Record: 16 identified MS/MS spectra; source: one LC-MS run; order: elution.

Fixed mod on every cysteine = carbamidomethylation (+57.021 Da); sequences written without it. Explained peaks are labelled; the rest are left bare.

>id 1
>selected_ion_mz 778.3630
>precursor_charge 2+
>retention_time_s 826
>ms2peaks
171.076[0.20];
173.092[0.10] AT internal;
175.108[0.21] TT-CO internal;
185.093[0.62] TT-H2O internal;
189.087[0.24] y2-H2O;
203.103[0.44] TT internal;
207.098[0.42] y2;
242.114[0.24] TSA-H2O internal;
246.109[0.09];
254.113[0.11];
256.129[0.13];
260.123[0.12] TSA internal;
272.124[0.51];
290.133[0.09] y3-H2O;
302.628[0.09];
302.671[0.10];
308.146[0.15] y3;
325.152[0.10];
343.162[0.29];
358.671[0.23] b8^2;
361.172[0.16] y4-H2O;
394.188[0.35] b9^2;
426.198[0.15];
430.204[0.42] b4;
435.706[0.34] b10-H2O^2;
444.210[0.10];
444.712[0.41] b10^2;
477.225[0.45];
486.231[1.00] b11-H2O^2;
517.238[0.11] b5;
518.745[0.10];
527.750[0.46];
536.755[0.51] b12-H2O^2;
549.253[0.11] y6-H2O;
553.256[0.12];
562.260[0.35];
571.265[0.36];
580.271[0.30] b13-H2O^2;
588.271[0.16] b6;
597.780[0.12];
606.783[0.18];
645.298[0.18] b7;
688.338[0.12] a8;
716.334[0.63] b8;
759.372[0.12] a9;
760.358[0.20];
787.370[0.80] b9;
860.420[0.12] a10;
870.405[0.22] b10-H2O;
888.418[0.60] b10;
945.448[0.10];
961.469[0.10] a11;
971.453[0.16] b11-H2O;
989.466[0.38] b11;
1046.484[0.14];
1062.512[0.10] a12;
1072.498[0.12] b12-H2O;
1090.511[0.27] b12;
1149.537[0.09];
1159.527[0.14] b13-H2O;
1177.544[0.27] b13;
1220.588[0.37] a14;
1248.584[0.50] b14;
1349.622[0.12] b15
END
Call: RASDSAGAATTTSATTS (prob. 99%)
Mods: none
Source protein: Synaptic vesicle membrane protein VAT 1 (EmuJ_000935200, A0A068YH49)
Measured neutral mass: 1554.711 Da

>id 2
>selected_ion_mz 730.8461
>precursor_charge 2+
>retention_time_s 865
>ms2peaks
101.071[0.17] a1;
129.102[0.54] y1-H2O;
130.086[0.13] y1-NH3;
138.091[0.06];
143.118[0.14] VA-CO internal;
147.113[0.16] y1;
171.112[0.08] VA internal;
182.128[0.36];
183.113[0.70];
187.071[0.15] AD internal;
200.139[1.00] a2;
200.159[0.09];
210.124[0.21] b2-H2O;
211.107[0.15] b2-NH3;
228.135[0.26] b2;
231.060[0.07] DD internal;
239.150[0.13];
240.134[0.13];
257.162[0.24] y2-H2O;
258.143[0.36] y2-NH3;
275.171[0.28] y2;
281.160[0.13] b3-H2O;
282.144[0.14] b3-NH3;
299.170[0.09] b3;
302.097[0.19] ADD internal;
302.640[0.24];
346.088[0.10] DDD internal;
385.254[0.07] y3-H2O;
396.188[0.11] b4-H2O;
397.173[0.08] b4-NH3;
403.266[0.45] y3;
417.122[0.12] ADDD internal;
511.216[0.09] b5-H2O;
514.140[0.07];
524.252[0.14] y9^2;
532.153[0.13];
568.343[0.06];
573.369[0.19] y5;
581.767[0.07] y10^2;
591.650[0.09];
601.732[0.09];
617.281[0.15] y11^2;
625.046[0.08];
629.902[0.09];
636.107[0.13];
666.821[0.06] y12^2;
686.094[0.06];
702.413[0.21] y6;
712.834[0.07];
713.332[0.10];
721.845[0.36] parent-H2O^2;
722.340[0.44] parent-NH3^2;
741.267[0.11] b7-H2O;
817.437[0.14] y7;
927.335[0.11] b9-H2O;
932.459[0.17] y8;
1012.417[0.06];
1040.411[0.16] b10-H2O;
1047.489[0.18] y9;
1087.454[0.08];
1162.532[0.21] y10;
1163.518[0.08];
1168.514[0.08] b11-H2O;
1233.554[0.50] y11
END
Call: QVADDDDEGIKQK (prob. 99%)
Mods: none
Source protein: 26S proteasome non ATPase regulatory subunit (EmuJ_000736900, A0A068Y5K8)
Measured neutral mass: 1459.678 Da

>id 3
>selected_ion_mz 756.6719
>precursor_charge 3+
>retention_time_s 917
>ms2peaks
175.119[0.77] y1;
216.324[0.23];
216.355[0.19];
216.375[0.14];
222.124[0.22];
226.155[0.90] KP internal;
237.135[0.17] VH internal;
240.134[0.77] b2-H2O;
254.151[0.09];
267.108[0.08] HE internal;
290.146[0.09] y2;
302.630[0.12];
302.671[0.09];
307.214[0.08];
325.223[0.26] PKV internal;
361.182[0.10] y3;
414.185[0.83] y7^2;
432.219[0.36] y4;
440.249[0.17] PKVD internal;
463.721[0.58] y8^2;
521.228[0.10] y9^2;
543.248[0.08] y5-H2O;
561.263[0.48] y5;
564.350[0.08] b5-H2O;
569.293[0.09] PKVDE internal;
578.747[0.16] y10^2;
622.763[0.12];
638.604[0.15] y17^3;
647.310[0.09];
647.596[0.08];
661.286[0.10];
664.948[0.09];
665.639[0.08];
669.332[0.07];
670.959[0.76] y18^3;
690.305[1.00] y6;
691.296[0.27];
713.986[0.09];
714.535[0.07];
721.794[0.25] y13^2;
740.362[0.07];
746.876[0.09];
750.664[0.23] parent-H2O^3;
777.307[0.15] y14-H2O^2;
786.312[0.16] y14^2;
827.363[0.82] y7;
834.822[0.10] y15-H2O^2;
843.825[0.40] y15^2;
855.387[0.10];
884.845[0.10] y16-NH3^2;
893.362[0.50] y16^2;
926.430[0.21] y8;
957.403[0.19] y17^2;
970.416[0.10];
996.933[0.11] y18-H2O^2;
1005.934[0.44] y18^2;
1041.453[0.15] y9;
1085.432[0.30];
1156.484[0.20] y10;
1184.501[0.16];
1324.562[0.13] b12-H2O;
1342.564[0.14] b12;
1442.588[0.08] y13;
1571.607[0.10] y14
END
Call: EKPKVDEGNDDDVHEEAADR (prob. 99%)
Mods: none
Source protein: Hsp90 chaperone protein kinase-targeting subunit (EmuJ_000920400, A0A068YH70)
Measured neutral mass: 2266.994 Da

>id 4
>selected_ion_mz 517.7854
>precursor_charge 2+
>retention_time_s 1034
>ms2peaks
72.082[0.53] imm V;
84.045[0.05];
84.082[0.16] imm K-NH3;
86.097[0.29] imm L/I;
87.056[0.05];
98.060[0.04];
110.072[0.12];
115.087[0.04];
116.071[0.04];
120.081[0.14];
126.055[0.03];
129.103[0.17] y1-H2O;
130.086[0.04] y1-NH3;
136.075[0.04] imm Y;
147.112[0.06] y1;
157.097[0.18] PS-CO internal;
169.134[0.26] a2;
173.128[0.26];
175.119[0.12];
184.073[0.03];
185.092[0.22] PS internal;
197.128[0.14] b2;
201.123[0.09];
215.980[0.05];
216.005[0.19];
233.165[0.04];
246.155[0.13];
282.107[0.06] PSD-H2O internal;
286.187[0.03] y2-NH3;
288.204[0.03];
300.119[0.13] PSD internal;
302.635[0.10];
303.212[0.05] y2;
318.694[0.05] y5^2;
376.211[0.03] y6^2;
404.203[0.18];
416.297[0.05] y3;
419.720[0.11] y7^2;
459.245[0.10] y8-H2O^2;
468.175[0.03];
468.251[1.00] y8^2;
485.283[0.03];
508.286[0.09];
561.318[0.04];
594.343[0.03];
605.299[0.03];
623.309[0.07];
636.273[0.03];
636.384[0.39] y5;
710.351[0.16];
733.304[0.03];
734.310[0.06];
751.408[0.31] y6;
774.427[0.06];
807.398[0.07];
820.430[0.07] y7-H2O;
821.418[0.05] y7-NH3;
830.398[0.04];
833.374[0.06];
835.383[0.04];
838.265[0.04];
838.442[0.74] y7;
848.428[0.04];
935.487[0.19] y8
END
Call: VPSDGYLRK (prob. 99%)
Mods: none
Source protein: Ornithine aminotransferase (EmuJ_001032200, U6I0U1)
Measured neutral mass: 1033.556 Da

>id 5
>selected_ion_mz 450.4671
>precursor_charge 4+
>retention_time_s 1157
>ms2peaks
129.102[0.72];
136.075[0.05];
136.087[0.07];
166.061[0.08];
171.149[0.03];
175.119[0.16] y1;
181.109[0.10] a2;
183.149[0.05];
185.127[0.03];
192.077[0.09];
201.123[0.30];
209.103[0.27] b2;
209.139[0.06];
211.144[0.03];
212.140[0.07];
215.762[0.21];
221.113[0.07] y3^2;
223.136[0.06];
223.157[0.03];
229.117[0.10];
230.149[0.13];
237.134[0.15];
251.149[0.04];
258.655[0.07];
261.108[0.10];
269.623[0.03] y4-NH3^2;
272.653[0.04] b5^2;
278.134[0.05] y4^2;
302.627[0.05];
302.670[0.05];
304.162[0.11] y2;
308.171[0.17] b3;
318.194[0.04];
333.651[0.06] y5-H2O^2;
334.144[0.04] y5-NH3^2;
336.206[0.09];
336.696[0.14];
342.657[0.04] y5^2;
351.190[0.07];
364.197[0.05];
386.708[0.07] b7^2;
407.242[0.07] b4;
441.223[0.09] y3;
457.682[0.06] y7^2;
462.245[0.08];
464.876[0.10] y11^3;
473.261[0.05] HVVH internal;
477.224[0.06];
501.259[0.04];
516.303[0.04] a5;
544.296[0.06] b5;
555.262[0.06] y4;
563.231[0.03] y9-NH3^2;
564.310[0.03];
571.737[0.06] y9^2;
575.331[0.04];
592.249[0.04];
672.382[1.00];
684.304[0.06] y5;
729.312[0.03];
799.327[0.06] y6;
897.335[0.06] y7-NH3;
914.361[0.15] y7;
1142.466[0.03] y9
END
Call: AHVVHIDIDDENHER (prob. 99%)
Mods: none
Source protein: Protein disulfide-isomerase (EmuJ_000094600, A0A087VY02)
Measured neutral mass: 1797.839 Da

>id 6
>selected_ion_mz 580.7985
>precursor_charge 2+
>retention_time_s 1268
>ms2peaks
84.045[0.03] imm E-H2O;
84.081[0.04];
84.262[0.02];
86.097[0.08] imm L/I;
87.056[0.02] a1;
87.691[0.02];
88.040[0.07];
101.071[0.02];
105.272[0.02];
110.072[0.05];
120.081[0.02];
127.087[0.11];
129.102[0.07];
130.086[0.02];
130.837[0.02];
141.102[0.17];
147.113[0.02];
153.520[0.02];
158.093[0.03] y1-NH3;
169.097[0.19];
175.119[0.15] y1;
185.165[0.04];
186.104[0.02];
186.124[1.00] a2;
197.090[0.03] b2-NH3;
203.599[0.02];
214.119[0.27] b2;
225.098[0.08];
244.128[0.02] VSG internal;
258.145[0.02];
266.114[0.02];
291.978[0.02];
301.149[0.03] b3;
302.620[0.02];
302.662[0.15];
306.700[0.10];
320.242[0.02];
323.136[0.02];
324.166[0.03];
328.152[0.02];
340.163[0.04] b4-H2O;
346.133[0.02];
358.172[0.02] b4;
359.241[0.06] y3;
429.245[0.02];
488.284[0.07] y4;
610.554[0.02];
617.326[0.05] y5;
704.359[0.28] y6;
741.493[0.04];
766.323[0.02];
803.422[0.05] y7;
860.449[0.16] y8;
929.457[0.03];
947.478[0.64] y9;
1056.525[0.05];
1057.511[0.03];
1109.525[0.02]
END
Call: NVSGVSEEALR (prob. 99%)
Mods: none
Source protein: Spectrin alpha actinin (EmuJ_000151600, A0A087VZH0)
Measured neutral mass: 1159.582 Da

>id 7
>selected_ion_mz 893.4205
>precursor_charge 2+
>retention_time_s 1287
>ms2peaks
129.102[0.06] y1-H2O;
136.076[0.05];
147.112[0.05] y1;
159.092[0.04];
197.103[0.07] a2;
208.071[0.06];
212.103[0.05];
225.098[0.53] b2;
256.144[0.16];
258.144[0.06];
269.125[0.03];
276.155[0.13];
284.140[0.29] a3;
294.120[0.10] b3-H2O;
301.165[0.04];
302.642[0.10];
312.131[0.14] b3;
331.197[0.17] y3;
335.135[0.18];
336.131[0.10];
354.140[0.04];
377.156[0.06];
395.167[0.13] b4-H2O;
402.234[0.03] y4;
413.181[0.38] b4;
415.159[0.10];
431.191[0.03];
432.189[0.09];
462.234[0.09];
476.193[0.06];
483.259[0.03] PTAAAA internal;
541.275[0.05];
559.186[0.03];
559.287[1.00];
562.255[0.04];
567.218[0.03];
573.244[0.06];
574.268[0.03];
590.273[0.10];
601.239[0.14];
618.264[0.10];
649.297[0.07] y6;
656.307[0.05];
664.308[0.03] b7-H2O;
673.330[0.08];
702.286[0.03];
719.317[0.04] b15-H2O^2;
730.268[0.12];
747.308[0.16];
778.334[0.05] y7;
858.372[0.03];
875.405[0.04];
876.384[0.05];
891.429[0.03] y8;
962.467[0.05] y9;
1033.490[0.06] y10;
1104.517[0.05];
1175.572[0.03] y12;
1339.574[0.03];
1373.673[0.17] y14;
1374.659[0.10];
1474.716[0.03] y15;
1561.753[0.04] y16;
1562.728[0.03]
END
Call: SHSTPTAAAAIESCAPSK (prob. 90%)
Mods: only the fixed ones
Source protein: 3'(2'),5'-bisphosphate nucleotidase 1 (A0A068Y375)
Measured neutral mass: 1784.826 Da

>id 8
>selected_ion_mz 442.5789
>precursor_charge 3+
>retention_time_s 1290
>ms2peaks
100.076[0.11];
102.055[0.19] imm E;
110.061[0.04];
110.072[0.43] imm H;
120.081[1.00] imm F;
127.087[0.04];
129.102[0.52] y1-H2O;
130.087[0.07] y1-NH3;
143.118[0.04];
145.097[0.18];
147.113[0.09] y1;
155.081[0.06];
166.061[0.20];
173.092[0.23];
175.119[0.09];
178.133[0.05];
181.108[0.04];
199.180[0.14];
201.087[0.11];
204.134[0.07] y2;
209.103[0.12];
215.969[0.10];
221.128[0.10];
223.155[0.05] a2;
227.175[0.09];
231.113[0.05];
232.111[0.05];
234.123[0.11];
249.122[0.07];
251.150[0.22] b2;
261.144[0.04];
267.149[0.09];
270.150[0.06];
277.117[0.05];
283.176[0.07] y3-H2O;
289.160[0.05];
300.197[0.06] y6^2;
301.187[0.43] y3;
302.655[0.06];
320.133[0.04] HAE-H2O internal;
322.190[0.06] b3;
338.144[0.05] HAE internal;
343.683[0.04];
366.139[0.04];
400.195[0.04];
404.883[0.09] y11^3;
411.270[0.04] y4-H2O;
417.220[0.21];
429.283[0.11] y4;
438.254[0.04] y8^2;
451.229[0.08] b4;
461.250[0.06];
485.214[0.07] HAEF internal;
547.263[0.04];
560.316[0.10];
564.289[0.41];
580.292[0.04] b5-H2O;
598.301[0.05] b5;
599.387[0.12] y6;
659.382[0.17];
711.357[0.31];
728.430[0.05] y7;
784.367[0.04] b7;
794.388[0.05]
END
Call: IHAEFEGLKPGK (prob. 99%)
Mods: none
Source protein: Superoxide dismutase [Cu-Zn] (A0A068Y2L5)
Measured neutral mass: 1324.715 Da

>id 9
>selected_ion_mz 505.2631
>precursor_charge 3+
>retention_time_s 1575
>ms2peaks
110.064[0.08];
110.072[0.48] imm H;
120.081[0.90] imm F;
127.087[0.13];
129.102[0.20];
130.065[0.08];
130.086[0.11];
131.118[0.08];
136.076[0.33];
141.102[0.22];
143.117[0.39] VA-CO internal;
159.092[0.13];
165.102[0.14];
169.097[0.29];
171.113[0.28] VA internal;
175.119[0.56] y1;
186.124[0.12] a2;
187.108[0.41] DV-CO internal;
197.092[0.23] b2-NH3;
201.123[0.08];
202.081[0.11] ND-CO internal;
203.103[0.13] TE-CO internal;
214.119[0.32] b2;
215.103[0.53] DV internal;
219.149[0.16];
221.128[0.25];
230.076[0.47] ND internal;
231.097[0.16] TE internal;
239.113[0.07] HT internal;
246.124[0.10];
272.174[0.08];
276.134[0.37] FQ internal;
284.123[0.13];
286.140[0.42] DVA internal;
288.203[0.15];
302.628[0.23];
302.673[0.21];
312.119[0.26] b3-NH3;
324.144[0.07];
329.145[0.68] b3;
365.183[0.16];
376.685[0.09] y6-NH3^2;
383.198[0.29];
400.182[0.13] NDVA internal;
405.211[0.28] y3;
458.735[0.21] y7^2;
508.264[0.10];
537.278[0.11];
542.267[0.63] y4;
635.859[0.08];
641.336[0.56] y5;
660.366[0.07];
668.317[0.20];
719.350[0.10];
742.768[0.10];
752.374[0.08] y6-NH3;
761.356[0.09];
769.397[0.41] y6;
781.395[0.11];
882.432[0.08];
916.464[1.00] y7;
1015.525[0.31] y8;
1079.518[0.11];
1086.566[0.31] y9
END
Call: VNDVAVFQVHTER (prob. 99%)
Mods: none
Source protein: Filamin (EmuJ_000859700, A0A068YFL8)
Measured neutral mass: 1512.767 Da

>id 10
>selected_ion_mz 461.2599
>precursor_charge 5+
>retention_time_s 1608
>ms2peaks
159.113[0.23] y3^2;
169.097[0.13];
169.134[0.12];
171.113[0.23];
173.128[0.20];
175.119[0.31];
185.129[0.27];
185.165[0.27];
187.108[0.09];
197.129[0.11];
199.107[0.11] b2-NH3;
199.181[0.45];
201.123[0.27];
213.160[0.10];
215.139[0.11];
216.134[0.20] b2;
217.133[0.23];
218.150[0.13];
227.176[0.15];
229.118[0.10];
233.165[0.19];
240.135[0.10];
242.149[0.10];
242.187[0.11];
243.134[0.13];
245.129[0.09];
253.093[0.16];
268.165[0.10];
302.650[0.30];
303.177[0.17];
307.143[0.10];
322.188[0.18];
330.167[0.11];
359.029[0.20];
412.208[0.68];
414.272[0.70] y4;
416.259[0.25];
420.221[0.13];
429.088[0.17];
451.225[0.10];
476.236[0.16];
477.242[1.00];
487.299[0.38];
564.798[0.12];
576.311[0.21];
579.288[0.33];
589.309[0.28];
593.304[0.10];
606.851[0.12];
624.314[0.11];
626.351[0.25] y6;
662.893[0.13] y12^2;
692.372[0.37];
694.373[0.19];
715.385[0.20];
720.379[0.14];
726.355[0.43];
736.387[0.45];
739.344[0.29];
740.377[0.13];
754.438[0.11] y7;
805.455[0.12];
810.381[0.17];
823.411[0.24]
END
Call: SKYGQDSVILTDIKKPDPAVK (prob. 90%)
Mods: none
Source protein: L-threonine 3-dehydrogenase, mitochondrial (EmuJ_000511900, A0A068Y017)
Measured neutral mass: 2301.263 Da

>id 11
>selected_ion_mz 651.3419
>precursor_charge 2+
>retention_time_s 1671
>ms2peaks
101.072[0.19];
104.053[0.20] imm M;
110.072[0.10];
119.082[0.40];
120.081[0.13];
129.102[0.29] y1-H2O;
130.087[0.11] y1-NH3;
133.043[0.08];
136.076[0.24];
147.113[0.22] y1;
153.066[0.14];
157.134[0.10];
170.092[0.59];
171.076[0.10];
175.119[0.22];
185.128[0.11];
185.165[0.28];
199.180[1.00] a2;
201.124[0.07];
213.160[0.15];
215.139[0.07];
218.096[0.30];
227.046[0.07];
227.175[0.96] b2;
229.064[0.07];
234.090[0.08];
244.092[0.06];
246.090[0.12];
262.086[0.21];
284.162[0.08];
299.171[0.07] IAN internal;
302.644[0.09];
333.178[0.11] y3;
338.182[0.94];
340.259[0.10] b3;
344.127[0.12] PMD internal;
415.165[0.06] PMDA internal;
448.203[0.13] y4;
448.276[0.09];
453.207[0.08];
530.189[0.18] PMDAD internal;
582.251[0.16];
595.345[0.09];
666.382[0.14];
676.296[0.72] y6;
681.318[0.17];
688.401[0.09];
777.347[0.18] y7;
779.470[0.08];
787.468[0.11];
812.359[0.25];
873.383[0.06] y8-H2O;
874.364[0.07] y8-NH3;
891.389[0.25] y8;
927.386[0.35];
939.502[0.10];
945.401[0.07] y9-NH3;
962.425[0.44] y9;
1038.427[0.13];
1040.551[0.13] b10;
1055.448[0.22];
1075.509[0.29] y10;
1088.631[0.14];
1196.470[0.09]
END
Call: ILIANTPMDADK (prob. 99%)
Mods: none
Source protein: T-complex protein 1 subunit beta (EmuJ_000702700, A0A068Y3Z8)
Measured neutral mass: 1300.669 Da

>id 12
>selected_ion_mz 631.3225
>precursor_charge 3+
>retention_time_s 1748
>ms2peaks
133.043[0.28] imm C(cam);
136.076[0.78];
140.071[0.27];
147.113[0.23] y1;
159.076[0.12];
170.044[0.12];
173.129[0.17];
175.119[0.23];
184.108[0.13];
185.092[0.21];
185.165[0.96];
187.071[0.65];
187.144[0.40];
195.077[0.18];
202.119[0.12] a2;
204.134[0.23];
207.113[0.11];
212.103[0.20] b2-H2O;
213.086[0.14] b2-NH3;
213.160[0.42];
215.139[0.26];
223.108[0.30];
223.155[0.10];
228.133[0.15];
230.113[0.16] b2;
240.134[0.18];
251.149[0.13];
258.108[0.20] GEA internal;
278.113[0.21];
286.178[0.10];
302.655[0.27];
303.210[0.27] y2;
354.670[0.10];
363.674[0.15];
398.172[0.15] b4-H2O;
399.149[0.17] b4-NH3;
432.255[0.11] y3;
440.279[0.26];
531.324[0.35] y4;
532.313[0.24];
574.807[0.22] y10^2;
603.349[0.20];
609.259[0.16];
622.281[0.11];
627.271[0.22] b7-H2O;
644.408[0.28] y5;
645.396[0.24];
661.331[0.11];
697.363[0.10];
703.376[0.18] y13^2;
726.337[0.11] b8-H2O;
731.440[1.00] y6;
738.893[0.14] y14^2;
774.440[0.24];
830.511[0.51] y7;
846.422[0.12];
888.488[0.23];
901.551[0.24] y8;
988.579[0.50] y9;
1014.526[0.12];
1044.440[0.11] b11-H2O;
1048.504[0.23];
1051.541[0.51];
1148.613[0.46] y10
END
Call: QTGEAGTVCSAVSIVERK (prob. 99%)
Mods: only the fixed ones
Source protein: Succinate--CoA ligase [ADP-forming] subunit beta, mitochondrial (EmuJ_000519200, A0A068XZR5)
Measured neutral mass: 1890.946 Da

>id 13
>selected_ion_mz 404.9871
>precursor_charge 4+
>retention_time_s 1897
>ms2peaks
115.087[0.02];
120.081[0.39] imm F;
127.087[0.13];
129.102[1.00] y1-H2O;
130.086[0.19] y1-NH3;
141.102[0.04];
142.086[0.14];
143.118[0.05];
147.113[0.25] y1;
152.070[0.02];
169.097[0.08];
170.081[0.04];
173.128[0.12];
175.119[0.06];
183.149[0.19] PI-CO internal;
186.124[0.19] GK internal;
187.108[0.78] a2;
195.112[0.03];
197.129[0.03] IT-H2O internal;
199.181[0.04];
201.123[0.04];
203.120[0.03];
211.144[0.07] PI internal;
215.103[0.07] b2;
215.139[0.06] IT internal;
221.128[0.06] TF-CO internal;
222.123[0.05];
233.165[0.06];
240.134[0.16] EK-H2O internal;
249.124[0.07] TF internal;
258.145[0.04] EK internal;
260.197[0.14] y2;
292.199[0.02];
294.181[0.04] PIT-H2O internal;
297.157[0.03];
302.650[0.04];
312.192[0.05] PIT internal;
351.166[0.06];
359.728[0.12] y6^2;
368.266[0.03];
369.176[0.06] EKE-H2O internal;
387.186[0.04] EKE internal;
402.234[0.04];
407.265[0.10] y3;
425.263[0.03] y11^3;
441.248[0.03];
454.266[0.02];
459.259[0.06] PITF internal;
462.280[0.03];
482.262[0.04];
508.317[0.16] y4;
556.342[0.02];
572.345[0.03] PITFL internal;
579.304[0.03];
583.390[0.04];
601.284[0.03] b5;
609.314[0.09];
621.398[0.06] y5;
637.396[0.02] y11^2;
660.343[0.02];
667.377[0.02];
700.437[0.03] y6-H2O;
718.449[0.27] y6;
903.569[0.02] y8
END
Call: DVEKELGKPITFLK (prob. 99%)
Mods: none
Source protein: Phosphoglycerate kinase (EmuJ_001043100, A0A068YDR2)
Measured neutral mass: 1615.919 Da

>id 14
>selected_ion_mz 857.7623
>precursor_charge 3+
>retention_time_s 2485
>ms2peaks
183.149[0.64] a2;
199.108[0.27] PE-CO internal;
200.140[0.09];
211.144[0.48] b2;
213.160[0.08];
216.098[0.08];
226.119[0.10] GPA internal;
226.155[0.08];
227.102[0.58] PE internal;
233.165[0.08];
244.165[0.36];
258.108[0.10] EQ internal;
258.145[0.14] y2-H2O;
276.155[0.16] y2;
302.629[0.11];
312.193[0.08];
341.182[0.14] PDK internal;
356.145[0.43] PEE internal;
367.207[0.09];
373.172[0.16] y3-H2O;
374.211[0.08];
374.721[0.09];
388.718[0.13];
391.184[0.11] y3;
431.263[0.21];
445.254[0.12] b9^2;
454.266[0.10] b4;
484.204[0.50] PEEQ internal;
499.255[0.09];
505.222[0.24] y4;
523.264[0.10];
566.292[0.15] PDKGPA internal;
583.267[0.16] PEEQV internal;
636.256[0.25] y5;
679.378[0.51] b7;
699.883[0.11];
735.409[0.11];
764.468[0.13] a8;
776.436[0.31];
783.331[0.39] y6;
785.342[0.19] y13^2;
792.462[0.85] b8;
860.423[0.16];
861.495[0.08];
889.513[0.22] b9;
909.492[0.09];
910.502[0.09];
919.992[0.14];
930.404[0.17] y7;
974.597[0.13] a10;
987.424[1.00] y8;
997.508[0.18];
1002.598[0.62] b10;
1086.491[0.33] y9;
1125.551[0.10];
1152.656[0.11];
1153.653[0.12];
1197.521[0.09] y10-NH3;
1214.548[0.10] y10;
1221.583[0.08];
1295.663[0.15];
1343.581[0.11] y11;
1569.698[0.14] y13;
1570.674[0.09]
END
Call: LPDKGPAIPLPEEQVGFFMNDEK (prob. 99%)
Mods: none
Source protein: Gelsolin (EmuJ_000882300, A0A068Y9I0)
Measured neutral mass: 2570.265 Da

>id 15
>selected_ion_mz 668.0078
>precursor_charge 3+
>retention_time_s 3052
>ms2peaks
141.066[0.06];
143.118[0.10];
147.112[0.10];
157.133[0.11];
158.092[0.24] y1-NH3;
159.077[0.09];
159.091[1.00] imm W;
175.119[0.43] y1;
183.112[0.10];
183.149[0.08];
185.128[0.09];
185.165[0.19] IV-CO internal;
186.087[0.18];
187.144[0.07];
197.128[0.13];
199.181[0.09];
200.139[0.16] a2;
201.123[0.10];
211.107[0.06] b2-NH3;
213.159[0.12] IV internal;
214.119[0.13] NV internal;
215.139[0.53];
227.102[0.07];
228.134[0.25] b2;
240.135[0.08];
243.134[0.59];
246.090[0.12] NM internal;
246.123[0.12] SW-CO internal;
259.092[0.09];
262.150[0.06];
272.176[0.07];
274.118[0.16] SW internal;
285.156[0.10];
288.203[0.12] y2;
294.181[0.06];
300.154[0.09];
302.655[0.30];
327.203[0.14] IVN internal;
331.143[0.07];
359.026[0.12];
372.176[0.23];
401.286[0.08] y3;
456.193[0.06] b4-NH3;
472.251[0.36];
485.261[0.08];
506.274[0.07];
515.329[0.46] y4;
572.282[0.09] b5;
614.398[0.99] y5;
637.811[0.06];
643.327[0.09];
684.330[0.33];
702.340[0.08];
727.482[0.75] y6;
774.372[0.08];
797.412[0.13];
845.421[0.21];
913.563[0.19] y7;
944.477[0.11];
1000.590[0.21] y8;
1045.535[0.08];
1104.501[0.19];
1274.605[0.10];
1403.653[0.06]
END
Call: LNMNVDDAESWIVNLIR (prob. 99%)
Mods: none
Source protein: Eukaryotic translation initiation factor 3 subunit E (A0A068Y1Y4)
Measured neutral mass: 2001.002 Da

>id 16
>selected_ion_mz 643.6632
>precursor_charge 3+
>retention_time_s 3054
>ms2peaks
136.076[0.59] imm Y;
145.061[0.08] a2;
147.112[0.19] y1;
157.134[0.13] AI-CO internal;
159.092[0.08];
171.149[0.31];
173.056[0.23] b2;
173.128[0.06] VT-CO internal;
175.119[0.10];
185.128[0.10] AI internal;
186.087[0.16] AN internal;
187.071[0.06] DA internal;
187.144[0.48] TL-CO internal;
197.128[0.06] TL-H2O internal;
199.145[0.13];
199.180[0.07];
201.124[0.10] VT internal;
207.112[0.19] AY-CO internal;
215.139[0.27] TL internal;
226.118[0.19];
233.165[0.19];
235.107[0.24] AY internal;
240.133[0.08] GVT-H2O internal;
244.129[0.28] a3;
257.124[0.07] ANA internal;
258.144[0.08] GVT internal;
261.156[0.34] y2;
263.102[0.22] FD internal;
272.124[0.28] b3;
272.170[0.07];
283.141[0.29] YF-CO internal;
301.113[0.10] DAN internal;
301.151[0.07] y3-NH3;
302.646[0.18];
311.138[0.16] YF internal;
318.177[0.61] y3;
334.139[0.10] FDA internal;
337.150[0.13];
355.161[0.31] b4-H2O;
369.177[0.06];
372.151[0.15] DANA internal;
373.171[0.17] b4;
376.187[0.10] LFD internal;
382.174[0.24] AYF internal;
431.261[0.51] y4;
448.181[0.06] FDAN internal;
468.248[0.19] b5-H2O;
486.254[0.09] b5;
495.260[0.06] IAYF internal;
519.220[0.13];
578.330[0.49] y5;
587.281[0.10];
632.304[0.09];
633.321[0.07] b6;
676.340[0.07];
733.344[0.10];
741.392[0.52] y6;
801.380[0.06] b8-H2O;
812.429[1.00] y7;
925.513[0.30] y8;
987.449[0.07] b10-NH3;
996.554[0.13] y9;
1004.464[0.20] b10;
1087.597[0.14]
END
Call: DGVTLFDANAIAYFLGNK (prob. 99%)
Mods: none
Source protein: Eukaryotic translation elongation factor 1 (EmuJ_000113800, A0A087VYS3)
Measured neutral mass: 1927.968 Da

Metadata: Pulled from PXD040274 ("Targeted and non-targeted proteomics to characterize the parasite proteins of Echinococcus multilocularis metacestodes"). Sample source (organism): Echinococcus multilocularis. Conditions of this sample: material: metacestode vesicle tissue; method: nanoLC C18, Q Exactive, data-dependent label-free. Digestion protease: trypsin. The method of fragmentation was HCD.